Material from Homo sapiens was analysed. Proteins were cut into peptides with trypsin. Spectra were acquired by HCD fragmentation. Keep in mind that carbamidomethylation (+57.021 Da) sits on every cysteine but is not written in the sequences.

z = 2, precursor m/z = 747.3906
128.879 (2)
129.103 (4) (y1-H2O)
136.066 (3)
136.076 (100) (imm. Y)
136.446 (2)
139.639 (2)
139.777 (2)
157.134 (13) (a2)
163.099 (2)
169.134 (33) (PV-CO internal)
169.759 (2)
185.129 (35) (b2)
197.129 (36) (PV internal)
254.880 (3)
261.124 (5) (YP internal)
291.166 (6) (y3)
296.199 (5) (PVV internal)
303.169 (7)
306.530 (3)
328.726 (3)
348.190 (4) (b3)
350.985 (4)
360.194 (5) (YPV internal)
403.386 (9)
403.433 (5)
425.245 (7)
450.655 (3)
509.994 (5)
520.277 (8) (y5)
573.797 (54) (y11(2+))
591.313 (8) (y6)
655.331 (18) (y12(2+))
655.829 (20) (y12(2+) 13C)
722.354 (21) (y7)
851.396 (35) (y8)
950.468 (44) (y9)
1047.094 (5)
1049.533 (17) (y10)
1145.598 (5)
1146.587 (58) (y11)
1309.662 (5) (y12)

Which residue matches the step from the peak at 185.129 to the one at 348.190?
For a gap of 163.061, the match is tyrosine (Y), with residue mass 163.063.

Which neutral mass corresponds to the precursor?
1492.767 Da, the result of (m/z minus 1.00728) times 2.

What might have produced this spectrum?
IAYPVVQ[Deamidated]MATQSGK (confident, 99%)

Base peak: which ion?
Ion: imm. Y. m/z: 136.076. Corresponds to the immonium ion of tyrosine.

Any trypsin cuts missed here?
No site was missed.

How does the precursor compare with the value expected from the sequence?
Calculated m/z: 747.3871; error: +4.7 ppm.